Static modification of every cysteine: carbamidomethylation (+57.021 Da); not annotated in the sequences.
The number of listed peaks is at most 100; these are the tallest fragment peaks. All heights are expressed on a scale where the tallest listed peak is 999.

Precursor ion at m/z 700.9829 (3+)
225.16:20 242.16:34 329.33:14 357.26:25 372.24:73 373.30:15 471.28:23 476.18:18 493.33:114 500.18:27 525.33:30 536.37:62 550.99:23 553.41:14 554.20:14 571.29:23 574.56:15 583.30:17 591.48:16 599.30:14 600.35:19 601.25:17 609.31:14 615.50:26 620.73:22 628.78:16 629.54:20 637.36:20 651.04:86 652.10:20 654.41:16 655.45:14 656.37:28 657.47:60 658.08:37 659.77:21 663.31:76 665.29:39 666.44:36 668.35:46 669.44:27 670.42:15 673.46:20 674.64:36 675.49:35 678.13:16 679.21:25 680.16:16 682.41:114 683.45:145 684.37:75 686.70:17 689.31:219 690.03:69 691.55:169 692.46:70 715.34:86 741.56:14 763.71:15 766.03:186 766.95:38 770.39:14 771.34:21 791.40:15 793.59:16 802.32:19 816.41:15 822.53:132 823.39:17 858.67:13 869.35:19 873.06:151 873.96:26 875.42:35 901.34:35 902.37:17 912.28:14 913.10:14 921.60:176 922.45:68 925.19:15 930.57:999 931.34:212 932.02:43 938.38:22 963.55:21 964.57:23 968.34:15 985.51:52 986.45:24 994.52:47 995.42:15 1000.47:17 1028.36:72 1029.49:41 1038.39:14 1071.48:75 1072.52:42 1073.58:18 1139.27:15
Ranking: {"LQDTLTEAEDHRQNCDR": "99%"}
Theoretical neutral mass: 2099.9290 Da | Mass error: -1.0 ppm | Explained intensity: 40% | Backbone bonds with an ion: 9 of 16 | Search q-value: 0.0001 | Neutral mass: 2099.927 Da | Order taken from the database: E9-D10, H11-R17
Assigned peaks: b2 (242.16); b3 (357.26); y7²⁺ (493.33); b5 (571.29); y9²⁺ (615.50); y10²⁺ (651.04); y11²⁺ (715.34); y12²⁺ (766.03); y13²⁺ (822.53); y14²⁺ (873.06); y15-H2O²⁺ (921.60); y15²⁺ (930.57); y16²⁺ (994.52)

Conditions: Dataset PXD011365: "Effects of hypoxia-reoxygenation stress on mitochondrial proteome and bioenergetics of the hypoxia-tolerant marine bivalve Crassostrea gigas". The sample originates from Magallana gigas. Recorded for this sample: material: gill mitochondria; extract: phosphoprotein-enriched mitochondrial proteins. Enzyme used for proteolysis: trypsin. Low-resolution MS/MS; allow 0.5 m/z on fragment masses.